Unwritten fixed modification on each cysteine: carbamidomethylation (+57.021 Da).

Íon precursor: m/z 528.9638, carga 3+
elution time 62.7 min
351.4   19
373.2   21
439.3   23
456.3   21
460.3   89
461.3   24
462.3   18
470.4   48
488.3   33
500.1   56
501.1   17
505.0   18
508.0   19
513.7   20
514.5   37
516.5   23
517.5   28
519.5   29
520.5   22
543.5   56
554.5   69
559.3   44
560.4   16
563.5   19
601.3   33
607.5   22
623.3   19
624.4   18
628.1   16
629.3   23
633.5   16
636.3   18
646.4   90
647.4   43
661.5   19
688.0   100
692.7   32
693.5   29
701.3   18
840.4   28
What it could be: {"TVLWPENVSVSVVR": 0.99}
Chemical formula: C72H117N19O21; Theoretical neutral mass: 1583.8671 Da; Precursor error: +1.5 ppm; Matched intensity: 51%; Bonds covered: 8 of 13; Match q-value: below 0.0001; Order taken from the database: T1-V2, P5-N7, V12-R14
Annotated peaks: y3 = 373.2, y4 = 460.3, y5 = 559.3, y6 = 646.4, y10++ = 543.5, y11++ = 636.3, y12++ = 692.7, b7 = 840.4, b8++ = 470.4, b9++ = 513.7, b10++ = 563.5, y6-NH3 = 629.3, b9-H2O++ = 505.0, b10-H2O++ = 554.5, y4 isotope = 461.3, y5 isotope = 560.4, y6 isotope = 647.4

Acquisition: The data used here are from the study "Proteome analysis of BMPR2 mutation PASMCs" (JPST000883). The origin of the sample is Mus musculus. Sample details: material: pulmonary artery smooth muscle cells; treatment: hypoxia. Proteins were proteolysed with trypsin. Recorded on Orbitrap Fusion ETD. Fragment m/z values are accurate only to about 0.5.